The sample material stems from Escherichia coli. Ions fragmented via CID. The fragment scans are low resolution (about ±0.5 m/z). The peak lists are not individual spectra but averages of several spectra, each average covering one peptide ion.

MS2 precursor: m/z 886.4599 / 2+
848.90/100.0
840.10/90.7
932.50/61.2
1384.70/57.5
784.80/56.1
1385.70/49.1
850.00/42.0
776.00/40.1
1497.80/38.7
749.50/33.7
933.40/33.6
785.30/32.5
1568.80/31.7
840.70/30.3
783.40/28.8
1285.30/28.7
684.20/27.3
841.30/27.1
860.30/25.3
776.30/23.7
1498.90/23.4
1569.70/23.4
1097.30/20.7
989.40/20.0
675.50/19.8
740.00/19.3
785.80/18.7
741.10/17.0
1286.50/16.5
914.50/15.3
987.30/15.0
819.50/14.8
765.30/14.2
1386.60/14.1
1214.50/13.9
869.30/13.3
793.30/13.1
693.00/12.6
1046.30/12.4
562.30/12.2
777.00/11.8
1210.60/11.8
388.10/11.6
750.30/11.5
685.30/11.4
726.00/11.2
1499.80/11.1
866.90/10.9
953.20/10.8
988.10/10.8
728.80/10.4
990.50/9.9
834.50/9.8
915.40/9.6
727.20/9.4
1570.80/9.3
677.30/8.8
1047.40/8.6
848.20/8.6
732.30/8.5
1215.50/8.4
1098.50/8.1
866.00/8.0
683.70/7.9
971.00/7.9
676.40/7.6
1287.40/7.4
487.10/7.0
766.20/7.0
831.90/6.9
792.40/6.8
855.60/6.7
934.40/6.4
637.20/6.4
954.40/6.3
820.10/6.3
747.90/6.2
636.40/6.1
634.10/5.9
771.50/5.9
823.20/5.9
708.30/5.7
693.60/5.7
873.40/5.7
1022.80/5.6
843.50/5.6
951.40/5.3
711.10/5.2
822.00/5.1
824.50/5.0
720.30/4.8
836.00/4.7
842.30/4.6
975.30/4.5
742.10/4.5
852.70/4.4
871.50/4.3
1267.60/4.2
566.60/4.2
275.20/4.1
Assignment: HGGFYLGSIGGPAAVLAQG [99%]
Monoisotopic mass: 1770.9053 Da
Matched intensity: 48%
Backbone bonds with an ion: 13 of 18
Protein match: Fumarate hydratase class I, aerobic (fumA, P0AC33)
Organism: Escherichia coli
Marked peaks:
b18^2+	848.90
b9	932.50
b15	1384.70
b17^2+	784.80
b15 13C	1385.70
b16	1497.80
b16^2+	749.50
b9 13C	933.40
b17	1568.80
y10	840.70
y9	783.40
b16 13C	1498.90
b17 13C	1569.70
b10	989.40
b6	675.50
b9-H2O	914.50
b8	819.50
b13	1214.50
b15^2+	693.00
b11	1046.30
b5	562.30
y14	1210.60
y4	388.10
b10 13C	990.50
b9-H2O 13C	915.40
b11 13C	1047.40
b7	732.30
b13 13C	1215.50
b6 13C	676.40
y5	487.10
y8-H2O	708.30
b14-H2O	1267.60
y3	275.20